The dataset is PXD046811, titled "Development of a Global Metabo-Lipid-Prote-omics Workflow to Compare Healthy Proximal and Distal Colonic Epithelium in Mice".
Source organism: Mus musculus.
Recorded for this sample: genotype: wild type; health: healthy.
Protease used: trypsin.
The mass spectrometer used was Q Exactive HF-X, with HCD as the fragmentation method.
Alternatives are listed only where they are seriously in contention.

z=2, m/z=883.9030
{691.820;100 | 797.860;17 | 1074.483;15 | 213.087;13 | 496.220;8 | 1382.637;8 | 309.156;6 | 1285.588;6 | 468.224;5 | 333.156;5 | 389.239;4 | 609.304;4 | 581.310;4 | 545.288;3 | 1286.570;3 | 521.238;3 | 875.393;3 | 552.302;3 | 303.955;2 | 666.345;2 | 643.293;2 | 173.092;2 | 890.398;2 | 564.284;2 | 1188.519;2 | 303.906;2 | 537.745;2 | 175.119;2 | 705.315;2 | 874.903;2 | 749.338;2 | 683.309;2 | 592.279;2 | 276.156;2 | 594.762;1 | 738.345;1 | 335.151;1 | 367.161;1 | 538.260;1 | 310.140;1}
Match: ATPDPPNPSGQC[Carbamidomethyl]PIC[Carbamidomethyl]R (0.99)
Molecular formula: C72H115N23O25S2 | Theoretical neutral mass: 1765.7876 Da | Bond coverage: 11 of 15 | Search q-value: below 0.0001 | Neutral mass: 1765.791 Da | Order taken from the database: A1-T2, P8-S9, G10-Q11, P13-I14
Peak labels: [(691.820, "y12++"), (797.860, "y14++"), (1074.483, "y9"), (213.087, "int PD"), (1382.637, "y12"), (309.156, "int PPN"), (1285.588, "y11"), (545.288, "y4"), (521.238, "int PDPPN"), (875.393, "parent-NH3++"), (643.293, "y11++"), (173.092, "b2"), (890.398, "y7"), (1188.519, "y10"), (537.745, "y9++"), (175.119, "y1"), (705.315, "y5"), (874.903, "parent-H2O++"), (749.338, "y13++"), (683.309, "y12-NH3++"), (594.762, "y10++"), (335.151, "y2"), (367.161, "b4-H2O"), (310.140, "int PDP")]